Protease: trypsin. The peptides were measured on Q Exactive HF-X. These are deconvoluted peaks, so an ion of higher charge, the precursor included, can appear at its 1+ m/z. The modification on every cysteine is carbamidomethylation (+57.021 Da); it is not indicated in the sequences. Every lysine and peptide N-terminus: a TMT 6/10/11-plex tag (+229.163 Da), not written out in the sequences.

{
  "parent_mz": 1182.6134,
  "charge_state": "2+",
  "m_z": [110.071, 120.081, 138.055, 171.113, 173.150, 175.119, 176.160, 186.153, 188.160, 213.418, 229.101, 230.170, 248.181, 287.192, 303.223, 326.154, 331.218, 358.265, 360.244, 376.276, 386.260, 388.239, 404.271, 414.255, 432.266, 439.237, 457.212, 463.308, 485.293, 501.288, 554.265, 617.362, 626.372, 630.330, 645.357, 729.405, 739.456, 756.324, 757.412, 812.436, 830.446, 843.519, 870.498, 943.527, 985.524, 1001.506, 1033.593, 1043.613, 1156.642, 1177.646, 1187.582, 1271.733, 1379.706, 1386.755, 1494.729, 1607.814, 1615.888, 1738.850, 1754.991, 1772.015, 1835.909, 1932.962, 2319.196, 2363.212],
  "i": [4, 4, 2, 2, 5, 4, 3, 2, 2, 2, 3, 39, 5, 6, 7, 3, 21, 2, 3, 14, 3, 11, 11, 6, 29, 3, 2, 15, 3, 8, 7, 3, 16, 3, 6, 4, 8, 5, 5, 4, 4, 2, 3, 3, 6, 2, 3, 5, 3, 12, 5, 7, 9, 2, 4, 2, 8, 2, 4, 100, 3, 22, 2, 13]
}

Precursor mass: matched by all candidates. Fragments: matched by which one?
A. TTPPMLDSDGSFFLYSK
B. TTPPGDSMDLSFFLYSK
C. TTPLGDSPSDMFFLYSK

A
Ion matches (b and y): 18 for A, 11 for B and 10 for C.

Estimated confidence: secure, 99%
Peak assignments:
  120.08 imm(F)
  229.10 PM internal
  230.17 whole tag
  303.22 a1
  326.15 PPM internal
  331.22 b1
  358.27 y1-H2O
  376.28 y1
  404.27 a2
  414.26 b2-H2O
  432.27 b2
  439.24 PPML internal
  457.21 PMLD internal
  463.31 y2
  554.27 PPMLD internal
  626.37 b4
  739.46 y4
  757.41 b5
  870.50 b6
  985.52 b7
  1033.59 y6
  1177.65 y8
  1187.58 b9
  1379.71 y10
  1494.73 y11
  1607.81 y12
  1738.85 b14
  1835.91 y14
  1932.96 y15